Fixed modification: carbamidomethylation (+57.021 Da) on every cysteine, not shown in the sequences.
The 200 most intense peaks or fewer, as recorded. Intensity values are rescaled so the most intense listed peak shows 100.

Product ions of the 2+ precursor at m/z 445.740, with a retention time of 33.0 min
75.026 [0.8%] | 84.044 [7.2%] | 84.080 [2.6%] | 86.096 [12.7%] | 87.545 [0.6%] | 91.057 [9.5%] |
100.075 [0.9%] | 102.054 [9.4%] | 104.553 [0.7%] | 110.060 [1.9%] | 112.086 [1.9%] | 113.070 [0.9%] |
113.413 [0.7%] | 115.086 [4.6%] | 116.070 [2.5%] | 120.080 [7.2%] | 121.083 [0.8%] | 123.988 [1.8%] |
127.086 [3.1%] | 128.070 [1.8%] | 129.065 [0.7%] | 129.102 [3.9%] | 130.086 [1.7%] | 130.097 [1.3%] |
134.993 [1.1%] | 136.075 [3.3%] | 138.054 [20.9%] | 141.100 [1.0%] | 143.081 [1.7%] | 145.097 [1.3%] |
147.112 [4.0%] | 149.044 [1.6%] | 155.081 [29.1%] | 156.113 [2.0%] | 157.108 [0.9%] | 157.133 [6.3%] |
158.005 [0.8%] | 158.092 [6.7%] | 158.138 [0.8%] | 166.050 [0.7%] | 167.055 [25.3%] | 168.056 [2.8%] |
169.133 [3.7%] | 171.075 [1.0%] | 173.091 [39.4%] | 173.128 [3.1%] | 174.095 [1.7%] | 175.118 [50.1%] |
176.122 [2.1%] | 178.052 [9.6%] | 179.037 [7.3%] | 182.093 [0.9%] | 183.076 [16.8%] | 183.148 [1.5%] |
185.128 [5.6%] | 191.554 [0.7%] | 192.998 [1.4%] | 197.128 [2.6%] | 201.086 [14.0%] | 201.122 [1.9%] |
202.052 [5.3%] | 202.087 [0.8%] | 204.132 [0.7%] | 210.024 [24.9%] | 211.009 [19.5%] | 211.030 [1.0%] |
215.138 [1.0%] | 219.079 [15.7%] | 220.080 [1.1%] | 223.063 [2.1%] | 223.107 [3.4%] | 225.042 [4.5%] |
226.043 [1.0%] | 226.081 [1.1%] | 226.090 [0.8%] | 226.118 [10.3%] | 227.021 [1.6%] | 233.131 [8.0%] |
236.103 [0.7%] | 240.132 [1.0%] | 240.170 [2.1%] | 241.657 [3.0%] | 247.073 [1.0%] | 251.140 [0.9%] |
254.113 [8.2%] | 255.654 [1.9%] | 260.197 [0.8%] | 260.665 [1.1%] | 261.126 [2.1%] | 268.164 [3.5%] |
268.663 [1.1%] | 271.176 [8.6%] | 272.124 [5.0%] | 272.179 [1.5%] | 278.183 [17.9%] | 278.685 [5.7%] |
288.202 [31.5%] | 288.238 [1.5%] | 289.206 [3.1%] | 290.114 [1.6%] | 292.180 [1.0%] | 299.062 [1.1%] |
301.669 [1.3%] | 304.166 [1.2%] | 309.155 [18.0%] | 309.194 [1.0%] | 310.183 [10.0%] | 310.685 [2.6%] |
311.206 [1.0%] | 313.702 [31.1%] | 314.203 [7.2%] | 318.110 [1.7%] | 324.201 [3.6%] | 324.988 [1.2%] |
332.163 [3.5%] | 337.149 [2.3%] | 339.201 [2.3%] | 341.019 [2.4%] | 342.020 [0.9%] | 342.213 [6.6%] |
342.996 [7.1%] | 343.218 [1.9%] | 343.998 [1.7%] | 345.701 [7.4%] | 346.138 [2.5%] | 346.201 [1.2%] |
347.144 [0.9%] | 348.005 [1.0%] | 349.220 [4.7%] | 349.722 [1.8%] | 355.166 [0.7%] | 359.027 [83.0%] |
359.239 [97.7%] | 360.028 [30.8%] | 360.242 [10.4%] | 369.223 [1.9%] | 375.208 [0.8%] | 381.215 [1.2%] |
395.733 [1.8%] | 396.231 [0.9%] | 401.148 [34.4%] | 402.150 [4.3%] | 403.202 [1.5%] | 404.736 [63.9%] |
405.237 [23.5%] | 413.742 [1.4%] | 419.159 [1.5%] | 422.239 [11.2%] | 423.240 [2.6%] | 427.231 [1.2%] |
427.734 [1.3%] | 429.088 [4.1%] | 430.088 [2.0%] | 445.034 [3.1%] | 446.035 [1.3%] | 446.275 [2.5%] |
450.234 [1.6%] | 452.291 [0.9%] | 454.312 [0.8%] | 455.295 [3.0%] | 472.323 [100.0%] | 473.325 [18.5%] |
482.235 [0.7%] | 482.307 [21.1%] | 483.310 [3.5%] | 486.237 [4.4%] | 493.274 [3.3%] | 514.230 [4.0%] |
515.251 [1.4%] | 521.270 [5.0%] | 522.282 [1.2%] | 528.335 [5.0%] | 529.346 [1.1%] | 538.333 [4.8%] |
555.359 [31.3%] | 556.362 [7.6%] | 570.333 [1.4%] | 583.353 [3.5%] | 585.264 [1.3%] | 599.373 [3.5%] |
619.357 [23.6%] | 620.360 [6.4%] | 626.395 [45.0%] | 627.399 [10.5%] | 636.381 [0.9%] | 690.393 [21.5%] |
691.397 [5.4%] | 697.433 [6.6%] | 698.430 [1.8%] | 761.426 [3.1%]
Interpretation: EAAM[Oxidation]IALR
Match probability: 0.99
Lower-ranked matches: none close
PTMs: oxidation on M4 | Calculated monoisotopic mass: 889.4691 Da | Explained intensity: 57% | Cleavages seen: 7 of 7 | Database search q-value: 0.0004 | Residues whose order the peaks leave open: none
Labelled peaks: y1 = 175.118, y2 = 288.202, y3 = 359.239, y4 = 472.323, y5 = 619.357, y5(2+) = 310.183, y6 = 690.393, y6(2+) = 345.701, y7 = 761.426, y7(2+) = 381.215, b2 = 201.086, b3 = 272.124, b4 = 419.159, y1-H2O = 157.108, y1-NH3 = 158.092, y2-NH3 = 271.176, y3-NH3 = 342.213, y4-H2O = 454.312, y4-NH3 = 455.295, y5-CH4SO = 555.359, y5-CH4SO(2+) = 278.183, y5-NH3(2+) = 301.669, y6-CH4SO = 626.395, y6-CH4SO(2+) = 313.702, y7-CH4SO = 697.433, y7-CH4SO(2+) = 349.220, b2-H2O = 183.076, b3-H2O = 254.113, b4-H2O = 401.148, b5-H2O = 514.230, b6-H2O = 585.264, a1 = 102.054, a2 = 173.091, precursor-CH4SO(2+) = 413.742, int AA-CO = 115.086, int AA = 143.081, int IA-CO = 157.133, int IA = 185.128, int AM[Oxidation] = 219.079, int M[Oxidation]I-CO = 233.131, int M[Oxidation]I = 261.126, int AAM[Oxidation] = 290.114, int AM[Oxidation]I = 332.163, int AAM[Oxidation]I = 403.202, imm(E-H2O) = 84.044, imm(L/I) = 86.096, imm(R-NH3) = 112.086, a2+i = 174.095, y1+i = 176.122, b2+i = 202.087, int AM[Oxidation]+i = 220.080, y2-NH3+i = 272.179, y5-CH4SO(2+)+i = 278.685, y2+i = 289.206, y5(2+)+i = 310.685, y6-CH4SO(2+)+i = 314.203, y3-NH3+i = 343.218, y6(2+)+i = 346.201, y7-CH4SO(2+)+i = 349.722, y3+i = 360.242, b4-H2O+i = 402.150, y4+i = 473.325, y5-CH4SO+i = 556.362, y5+i = 620.360, y6-CH4SO+i = 627.399, y6+i = 691.397, y7-CH4SO+i = 698.430

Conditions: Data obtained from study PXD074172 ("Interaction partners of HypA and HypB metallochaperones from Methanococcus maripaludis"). Biological source: Methanococcus maripaludis. Strep-tagged bait proteins purified on Strep-Tactin resin; bait-containing fractions combined and processed (some as gel bands); LC-MS/MS on Orbitrap Fusion Lumos. Experimental condition: material: Strep-Tactin affinity-purified protein complexes. Digestion enzyme: trypsin. MS/MS acquired on Orbitrap Fusion Lumos.